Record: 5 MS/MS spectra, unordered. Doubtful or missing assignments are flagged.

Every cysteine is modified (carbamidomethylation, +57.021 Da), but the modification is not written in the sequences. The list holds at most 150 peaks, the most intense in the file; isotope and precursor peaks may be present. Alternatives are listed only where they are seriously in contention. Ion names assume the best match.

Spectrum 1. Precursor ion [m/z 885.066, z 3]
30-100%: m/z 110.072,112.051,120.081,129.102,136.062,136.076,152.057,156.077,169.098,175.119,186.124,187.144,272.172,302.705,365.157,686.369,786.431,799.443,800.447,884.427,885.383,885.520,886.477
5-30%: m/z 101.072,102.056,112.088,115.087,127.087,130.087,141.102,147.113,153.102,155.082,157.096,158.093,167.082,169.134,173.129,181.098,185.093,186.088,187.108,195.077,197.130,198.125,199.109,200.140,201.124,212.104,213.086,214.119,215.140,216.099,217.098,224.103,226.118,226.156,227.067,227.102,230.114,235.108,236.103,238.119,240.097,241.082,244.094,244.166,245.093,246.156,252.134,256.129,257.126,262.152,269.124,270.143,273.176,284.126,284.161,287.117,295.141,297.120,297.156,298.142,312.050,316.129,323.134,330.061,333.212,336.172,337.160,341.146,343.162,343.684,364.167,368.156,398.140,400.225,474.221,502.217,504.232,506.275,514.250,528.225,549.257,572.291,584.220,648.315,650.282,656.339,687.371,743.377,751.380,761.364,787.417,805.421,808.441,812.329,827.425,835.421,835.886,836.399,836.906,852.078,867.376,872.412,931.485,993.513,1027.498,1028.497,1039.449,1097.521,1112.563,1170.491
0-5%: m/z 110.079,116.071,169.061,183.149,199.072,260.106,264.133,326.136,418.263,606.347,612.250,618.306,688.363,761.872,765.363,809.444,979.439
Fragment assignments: 272.172 y2, 175.119 y1, 169.098 b2, 101.072 Q immonium, 141.102 a2, 102.056 E immonium, 1097.521 y10, 158.093 y1-NH3, 252.134 b3-H2O, 656.339 y6, 872.412 y8, 549.257 y10^2, 743.377 y7, 112.088 R-NH3 immonium, 273.176 y2+i, 270.143 b3
Top candidate: APTIT(+79.97)IDTTAVS(+79.97)PQPQESPESAPR
Match probability: 0.35
Also possible: APT(+79.97)ITIDTTAVS(+79.97)PQPQESPESAPR (prob. 0.30)
The peaks do not settle the modification site.
Precursor neutral mass: 2652.176 Da

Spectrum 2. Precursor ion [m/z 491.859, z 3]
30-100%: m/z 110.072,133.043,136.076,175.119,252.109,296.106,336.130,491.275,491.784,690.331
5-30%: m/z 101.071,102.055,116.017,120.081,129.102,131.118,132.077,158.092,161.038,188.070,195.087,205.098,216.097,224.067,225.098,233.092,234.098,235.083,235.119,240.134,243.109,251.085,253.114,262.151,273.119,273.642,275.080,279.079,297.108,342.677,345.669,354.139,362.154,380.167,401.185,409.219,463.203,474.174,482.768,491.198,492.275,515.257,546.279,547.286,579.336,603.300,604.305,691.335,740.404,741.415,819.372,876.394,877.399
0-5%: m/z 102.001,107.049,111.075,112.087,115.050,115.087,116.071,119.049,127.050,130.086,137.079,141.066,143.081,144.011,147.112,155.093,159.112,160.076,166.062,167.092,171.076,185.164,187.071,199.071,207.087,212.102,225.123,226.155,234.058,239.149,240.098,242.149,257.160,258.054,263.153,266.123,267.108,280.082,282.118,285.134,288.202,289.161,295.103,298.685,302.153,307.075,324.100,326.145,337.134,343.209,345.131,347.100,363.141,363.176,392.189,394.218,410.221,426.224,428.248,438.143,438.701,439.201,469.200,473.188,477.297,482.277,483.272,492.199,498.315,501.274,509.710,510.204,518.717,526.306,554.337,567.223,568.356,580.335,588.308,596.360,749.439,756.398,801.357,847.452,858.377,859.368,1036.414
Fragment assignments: 110.072 H immonium, 296.106 a2, 175.119 y1, 136.076 Y immonium, 690.331 y6, 133.043 a1, 409.219 y3, 876.394 y8, 603.300 y5, 262.151 y2, 546.279 y4, 273.642 y4^2, 345.669 y6^2, 877.399 y8+i, 275.080 NC internal, 819.372 y7, 547.286 y4+i, 297.108 a2+i, 158.092 y1-NH3, 691.335 y6+i, 102.055 E immonium, 120.081 F immonium, 604.305 y5+i, 401.185 y7-H2O^2, 195.087 GH internal, 410.221 y3+i, 111.075 H immonium+i, 112.087 R-NH3 immonium, 263.153 y2+i, 324.100 b2, 187.071 GE internal, 137.079 Y immonium+i, 302.153 y5^2, 347.100 CGE internal, 858.377 y8-H2O, 438.143 b3, 801.357 y7-H2O, 438.701 y8^2, 518.717 y9^2, 510.204 y9-NH3^2, 567.223 y10-NH3^2, 167.092 GH-CO internal, 439.201 y8^2+i, 392.189 y3-NH3, 282.118 SGH internal, 509.710 y9-H2O^2, 285.134 HF internal, 859.368 y8-NH3
Top candidate: CYNCGESGHFSR
Match probability: 0.99
Chemical formula: C59H84N20O21S2
Species: Neurospora crassa
Precursor neutral mass: 1472.555 Da

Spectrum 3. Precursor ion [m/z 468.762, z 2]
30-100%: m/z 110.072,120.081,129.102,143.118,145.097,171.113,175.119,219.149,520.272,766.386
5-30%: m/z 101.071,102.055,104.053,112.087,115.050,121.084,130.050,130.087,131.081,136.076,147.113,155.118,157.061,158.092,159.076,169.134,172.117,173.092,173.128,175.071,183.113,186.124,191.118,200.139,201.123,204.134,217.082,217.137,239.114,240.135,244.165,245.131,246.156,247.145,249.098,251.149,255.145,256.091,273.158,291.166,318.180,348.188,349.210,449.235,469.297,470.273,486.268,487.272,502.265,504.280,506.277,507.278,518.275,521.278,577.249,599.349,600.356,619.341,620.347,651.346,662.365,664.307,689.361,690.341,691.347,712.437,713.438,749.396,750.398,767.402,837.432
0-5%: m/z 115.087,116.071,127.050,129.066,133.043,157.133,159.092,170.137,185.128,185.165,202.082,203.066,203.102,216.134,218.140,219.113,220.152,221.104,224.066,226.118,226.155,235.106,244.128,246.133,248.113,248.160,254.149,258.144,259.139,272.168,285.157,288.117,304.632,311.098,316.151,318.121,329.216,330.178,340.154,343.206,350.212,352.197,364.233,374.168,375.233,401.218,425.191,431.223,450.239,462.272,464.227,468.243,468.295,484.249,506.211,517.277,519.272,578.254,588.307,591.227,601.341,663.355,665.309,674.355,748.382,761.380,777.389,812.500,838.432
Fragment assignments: 120.081 F immonium, 520.272 y6, 143.118 a2, 129.102 y1-H2O, 171.113 b2, 449.235 y5, 619.341 y7, 147.113 y1, 348.188 y4, 318.180 b3, 130.087 y1-NH3, 521.278 y6+i, 204.134 y2, 291.166 y3, 273.158 y3-H2O, 502.265 y6-H2O, 121.084 F immonium+i, 620.347 y7+i, 186.124 y2-H2O, 172.117 b2+i, 450.239 y5+i, 330.178 y4-H2O, 431.223 y5-H2O, 202.082 GSG internal
Top candidate: VAFVATGSGK
Match probability: 0.99
Chemical formula: C42H69N11O13
Species: Neurospora crassa
Precursor neutral mass: 935.509 Da

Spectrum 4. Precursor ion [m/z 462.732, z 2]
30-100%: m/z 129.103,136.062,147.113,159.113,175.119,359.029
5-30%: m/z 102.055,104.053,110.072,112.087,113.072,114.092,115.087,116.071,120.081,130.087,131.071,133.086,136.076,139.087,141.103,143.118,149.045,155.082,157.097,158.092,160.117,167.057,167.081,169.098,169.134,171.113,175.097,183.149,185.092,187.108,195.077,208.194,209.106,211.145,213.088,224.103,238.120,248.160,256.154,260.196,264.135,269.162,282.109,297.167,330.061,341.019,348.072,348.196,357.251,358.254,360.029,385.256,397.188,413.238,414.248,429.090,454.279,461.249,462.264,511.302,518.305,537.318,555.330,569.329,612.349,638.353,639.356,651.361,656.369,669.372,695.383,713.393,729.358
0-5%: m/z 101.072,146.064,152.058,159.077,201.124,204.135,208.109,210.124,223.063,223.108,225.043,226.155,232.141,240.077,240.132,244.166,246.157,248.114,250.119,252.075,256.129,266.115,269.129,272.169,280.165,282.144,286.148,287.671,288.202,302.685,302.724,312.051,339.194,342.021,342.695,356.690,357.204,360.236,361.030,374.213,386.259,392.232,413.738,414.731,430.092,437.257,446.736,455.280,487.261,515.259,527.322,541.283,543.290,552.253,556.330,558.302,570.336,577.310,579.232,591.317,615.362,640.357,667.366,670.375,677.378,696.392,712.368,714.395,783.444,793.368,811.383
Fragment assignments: 175.119 y1, 385.256 y3, 713.393 y7-H3PO4, 171.113 b2, 454.279 y4-H3PO4, 143.118 a2, 158.092 y1-NH3, 112.087 R-NH3 immonium, 555.330 y5-H3PO4, 397.188 y7-H2O^2, 656.369 y6-H3PO4, 244.166 a3, 714.395 y7-H3PO4+i, 288.202 y2, 552.253 y4, 556.330 y5-H3PO4+i, 386.259 y3+i, 455.280 y4-H3PO4+i, 793.368 y7-H2O, 357.204 y7-H3PO4^2
Top candidate: LGTTS(+79.97)PLR
Match probability: 0.90
Chemical formula: C36H66N11O15P
Species: Neurospora crassa
Precursor neutral mass: 923.449 Da

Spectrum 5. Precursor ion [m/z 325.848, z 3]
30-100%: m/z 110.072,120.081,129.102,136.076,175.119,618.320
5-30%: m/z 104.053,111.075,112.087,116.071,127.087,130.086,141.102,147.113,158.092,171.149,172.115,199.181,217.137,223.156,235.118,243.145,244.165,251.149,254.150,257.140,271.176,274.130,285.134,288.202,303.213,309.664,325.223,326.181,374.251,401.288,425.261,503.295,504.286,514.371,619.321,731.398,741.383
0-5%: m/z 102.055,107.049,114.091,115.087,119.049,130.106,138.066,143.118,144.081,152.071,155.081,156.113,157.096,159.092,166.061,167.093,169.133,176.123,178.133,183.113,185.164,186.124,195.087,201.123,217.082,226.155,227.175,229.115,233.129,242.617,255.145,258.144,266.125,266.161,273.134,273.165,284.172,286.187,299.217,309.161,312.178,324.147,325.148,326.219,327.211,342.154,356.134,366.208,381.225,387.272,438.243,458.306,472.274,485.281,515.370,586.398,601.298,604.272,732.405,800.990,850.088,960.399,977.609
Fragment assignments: 618.320 y5, 175.119 y1, 104.053 M immonium, 217.137 a2, 503.295 y4, 619.321 y5+i, 374.251 y3, 112.087 R-NH3 immonium, 158.092 y1-NH3, 243.145 y4-H2O^2, 731.398 y6, 303.213 y2, 309.664 y5^2, 286.187 y2-NH3, 732.405 y6+i, 176.123 y1+i, 102.055 E immonium, 366.208 y6^2, 601.298 y5-NH3, 485.281 y4-H2O
Top candidate: MIIDEAKR
Match probability: 0.99
Chemical formula: C41H74N12O13S
Species: Neurospora crassa
Precursor neutral mass: 974.522 Da

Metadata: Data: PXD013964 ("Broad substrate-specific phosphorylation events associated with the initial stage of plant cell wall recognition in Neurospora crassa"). Sampled organism(s): Neurospora crassa. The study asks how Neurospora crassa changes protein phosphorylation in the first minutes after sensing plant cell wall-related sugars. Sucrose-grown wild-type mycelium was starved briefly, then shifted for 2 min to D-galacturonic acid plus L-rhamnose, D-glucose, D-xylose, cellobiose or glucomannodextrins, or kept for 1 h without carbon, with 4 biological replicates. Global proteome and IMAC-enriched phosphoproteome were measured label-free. Protease: trypsin. MS instrument: Q Exactive.